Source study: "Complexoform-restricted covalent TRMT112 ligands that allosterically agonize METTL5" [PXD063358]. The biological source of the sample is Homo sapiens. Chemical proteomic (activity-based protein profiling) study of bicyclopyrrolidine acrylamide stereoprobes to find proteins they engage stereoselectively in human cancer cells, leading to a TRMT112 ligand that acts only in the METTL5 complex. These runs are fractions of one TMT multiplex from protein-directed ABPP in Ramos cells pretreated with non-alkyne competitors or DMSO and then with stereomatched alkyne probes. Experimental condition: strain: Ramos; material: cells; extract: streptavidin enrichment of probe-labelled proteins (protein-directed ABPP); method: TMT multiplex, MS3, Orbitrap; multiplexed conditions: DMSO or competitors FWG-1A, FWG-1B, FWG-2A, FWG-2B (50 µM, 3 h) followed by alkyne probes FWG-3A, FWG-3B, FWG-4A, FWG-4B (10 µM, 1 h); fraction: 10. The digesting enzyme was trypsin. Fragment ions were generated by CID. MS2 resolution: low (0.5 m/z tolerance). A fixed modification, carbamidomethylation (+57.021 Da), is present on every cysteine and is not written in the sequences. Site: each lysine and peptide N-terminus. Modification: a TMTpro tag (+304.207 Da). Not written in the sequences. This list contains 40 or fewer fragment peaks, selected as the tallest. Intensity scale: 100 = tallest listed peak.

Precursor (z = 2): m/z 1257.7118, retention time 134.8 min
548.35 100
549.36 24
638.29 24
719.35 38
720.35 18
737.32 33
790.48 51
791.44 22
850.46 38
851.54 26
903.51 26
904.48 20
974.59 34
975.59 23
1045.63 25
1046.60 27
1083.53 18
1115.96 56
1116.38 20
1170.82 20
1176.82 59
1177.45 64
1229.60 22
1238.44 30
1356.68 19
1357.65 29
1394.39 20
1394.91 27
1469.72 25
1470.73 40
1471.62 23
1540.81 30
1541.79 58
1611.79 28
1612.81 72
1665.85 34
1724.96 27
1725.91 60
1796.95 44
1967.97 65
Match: FGEVISYQQLAALAGNPK [99%]
Elemental formula: C103[13C]14H186N24[15N]4O32 | Calculated mass: 2513.4139 Da | Neutral mass: 2513.409 Da | Order not fixed by the main ion series: F1-E3, S6-Q9, A14-N16, P17-K18
Assigned peaks: 548.35: y2, 790.48: y5, 903.51: y6, 974.59: y7, 1045.63: y8, 638.29: b3, 737.32: b4, 850.46: b5, 1356.68: b9, 1469.72: b10, 1540.81: b11, 1611.79: b12, 1724.96: b13, 1083.53: b7-NH3, 719.35: y4 or b4-H2O, 549.36: y2+i, 791.44: y5+i, 851.54: b5+i, 975.59: y7+i